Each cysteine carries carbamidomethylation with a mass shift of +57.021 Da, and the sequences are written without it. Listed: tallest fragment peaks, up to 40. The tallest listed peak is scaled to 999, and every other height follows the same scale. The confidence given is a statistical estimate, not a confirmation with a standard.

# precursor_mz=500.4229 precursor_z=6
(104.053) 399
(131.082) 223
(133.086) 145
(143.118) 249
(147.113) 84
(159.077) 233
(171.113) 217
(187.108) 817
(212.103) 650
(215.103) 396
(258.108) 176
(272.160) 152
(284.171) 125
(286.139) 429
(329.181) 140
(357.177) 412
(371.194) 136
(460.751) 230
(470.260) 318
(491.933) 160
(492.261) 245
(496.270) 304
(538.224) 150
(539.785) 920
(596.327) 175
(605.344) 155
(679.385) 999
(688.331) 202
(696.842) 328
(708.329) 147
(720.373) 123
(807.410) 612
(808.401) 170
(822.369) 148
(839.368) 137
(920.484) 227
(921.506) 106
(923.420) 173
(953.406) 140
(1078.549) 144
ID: VADALTNAVAHVDDMPNALSALSDLHAHK selected as M+1
Confidence: 0.80
Other candidates: VADALTNAVAHVDDMPN(deam)ALSALSDLHAHK (0.05); anything else (0.15)
Protein match: Hemoglobin subunit alpha (HBA1, P69905)
Labelled peaks (top candidate): immonium M at 104.053; SA-28 internal at 131.082; a2 at 143.118; y1 at 147.113; SA internal at 159.077; b2 at 171.113; VD-28 internal at 187.108; PN internal at 212.103; VD internal at 215.103; ADA internal at 258.108; ALS internal at 272.160; y2 at 284.171; b3 at 286.139; a4 at 329.181; b4 at 357.177; ADAL internal at 371.194; y8(2+) at 460.751; b5 at 470.260; y14(3+) at 491.933; y4 at 492.261; y9(2+) at 496.270; y10(2+) at 539.785; y11(2+) at 596.327; y5 at 605.344; b14-17(2+) at 688.331; b14(2+) at 696.842; y6 at 720.373; y7 at 807.410; y8 at 920.484

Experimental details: In terms of species, the sample is from Homo sapiens. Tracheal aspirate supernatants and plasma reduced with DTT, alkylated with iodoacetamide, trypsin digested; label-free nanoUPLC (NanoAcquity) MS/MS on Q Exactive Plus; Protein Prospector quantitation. Recorded for this sample: material: tracheal aspirate; clinical group: intubated premature infant with lung injury. The peptides result from digestion with trypsin. Ion dissociation was performed by HCD.